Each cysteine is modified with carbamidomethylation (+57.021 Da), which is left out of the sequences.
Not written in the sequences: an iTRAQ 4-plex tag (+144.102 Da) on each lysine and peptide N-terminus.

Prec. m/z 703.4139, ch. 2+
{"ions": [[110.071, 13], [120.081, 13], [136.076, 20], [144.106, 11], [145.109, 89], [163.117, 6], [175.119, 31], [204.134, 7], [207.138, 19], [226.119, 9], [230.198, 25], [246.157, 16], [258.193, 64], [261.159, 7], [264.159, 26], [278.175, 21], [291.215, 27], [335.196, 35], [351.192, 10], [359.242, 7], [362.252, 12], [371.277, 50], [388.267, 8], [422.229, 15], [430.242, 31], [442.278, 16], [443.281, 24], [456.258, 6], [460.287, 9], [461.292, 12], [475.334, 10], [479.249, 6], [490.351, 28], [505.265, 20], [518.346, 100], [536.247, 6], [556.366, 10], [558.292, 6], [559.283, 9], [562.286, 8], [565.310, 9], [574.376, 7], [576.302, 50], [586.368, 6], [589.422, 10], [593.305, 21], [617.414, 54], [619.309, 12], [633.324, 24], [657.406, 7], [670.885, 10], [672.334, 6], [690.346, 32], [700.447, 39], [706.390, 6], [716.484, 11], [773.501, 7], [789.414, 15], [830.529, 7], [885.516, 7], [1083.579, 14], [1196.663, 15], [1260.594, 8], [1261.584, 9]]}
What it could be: {"VADYIPQLAK": 0.90}
Formula: C60[13C]6H108N14[15N]2O17
Calculated mass: 1404.8220 Da
Error: -6.2 ppm
Share of listed intensity explained: 22%
Bonds covered: 6 of 9
Protein: Glutaminase kidney isoform, mitochondrial (Gls, D3Z7P3)
Protein positions: 251-260
Taxon: Mus musculus
Annotation:
* 136.076 = immonium Y
* 145.109 = intact tag
* 291.215 = y1
* 362.252 = y2
* 430.242 = b3
* 475.334 = y3
* 565.310 = a4
* 586.368 = y4-NH3
* 593.305 = b4
* 700.447 = y5
* 706.390 = b5

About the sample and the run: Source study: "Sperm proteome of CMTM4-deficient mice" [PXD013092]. The sample was prepared from Mus musculus. Recorded for this sample: material: sperm; itraq mix: Cmtm4 knockout and wild type. The proteins had been digested by trypsin. Analysis was carried out on Q Exactive.